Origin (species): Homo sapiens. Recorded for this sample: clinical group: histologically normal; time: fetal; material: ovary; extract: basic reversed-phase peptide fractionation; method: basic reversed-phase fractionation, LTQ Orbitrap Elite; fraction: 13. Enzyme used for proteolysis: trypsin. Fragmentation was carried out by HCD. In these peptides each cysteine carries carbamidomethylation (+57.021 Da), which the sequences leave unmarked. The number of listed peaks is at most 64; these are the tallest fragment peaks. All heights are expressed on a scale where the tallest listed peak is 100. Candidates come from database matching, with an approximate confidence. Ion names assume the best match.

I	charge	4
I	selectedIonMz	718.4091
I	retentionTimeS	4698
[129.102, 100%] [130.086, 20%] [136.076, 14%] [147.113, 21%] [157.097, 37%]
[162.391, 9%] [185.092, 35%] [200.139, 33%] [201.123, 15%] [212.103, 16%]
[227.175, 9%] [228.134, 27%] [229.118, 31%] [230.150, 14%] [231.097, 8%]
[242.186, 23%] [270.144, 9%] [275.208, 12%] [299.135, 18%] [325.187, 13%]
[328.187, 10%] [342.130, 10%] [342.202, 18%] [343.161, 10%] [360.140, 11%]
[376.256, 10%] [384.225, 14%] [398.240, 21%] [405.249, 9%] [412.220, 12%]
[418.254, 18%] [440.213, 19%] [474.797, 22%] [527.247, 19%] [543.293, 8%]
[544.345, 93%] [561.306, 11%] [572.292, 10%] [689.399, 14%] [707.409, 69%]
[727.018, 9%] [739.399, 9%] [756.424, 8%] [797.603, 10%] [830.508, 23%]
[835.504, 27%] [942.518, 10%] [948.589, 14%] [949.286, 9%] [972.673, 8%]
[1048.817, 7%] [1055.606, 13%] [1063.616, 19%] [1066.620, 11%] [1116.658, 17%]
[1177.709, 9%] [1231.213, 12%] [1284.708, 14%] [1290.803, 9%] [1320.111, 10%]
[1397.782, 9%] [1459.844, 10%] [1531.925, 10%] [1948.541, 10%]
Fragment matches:
129.102  y1-H2O
544.345  y5
707.409  y6
157.097  a2
185.092  b2
200.139  internal NL-CO
229.118  internal LD
835.504  y7
228.134  internal NL
830.508  y14++
242.186  internal IK
474.797  y8++
147.113  y1
398.240  internal PATK
130.086  y1-NH3
1063.616  y9
440.213  internal PNLD
527.247  b5
418.254  y7++
299.135  b3
342.202  internal LDL
212.103  internal PN
201.123  internal LD-CO
230.150  internal TK
136.076  imm Y
689.399  y6-H2O
384.225  a4
948.589  y8
325.187  internal PNL
275.208  y2
412.220  b4
1066.620  y18++
360.140  internal ETE
343.161  internal NLD
342.130  internal ETE-H2O
328.187  internal DLV
376.256  y3
739.399  b7
227.175  internal LI
270.144  internal PAT
405.249  internal IKY
231.097  internal ET
Putative peptide: SPNLDLVETEIKELILDIKYPATKK (confident)
Modifications: none | Chemical formula: C131H220N30O41 | Monoisotopic mass: 2869.6052 Da | Precursor mass error: +0.7 ppm | Share of listed intensity explained: 81% | Taxon: Homo sapiens | Precursor neutral mass: 2869.607 Da | Stretches of unproven order: S1-P2, L6-V7, E8-I11, K12-L16, P21-A22